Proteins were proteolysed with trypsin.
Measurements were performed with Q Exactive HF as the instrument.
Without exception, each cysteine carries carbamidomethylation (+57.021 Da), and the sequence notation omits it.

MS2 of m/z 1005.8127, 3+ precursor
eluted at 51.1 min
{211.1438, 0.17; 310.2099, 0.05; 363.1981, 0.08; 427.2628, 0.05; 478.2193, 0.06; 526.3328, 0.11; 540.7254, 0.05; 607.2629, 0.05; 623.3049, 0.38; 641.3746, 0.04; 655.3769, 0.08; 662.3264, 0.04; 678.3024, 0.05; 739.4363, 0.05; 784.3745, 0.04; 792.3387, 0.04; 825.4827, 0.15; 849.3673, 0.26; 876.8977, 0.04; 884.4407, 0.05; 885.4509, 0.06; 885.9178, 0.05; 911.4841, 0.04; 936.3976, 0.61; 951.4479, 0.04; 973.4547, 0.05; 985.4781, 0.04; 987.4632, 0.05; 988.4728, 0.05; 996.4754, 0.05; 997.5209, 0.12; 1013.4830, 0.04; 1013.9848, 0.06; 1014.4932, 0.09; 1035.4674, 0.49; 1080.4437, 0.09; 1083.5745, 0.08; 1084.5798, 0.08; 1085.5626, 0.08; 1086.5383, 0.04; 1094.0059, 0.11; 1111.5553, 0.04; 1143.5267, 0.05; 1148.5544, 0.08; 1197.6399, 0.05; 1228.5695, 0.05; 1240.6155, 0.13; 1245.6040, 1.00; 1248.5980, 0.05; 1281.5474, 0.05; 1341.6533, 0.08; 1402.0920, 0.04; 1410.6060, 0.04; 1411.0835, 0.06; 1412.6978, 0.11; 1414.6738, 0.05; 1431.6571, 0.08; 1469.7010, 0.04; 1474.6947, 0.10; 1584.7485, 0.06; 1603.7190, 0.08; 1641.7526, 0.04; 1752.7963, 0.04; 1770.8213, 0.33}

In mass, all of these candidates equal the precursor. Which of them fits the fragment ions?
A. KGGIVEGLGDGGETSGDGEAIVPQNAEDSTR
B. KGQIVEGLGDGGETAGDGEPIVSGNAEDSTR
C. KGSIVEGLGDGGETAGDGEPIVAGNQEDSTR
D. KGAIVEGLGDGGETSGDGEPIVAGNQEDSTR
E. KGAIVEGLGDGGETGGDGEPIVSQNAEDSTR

KGQIVEGLGDGGETAGDGEPIVSGNAEDSTR, listed as B. Count of matched b and y ions: 6 for A, 27 for B, 5 for C, 7 for D and 9 for E.

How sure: 0.99
Peak identities: 211.1438 internal-PI, 310.2099 internal-PIV, 363.1981 y3, 427.2628 b4, 478.2193 y4, 526.3328 b5, 607.2629 y5, 623.3049 y12²⁺, 655.3769 b6, 662.3264 b14-H2O²⁺, 678.3024 y6, 784.3745 b17-NH3²⁺, 792.3387 y7, 825.4827 b8, 849.3673 y8, 876.8977 b19-H2O²⁺, 885.9178 b19²⁺, 936.3976 y9, 997.5209 b10, 1035.4674 y10, 1083.5745 a12, 1084.5798 a12 isotope, 1111.5553 b12, 1143.5267 y24-H2O²⁺, 1148.5544 y11, 1228.5695 y12-NH3, 1240.6155 b13, 1245.6040 y12, 1341.6533 b14, 1412.6978 b15, 1431.6571 y14, 1469.7010 b16, 1584.7485 b17, 1603.7190 y16, 1641.7526 b18, 1752.7963 b19-H2O, 1770.8213 b19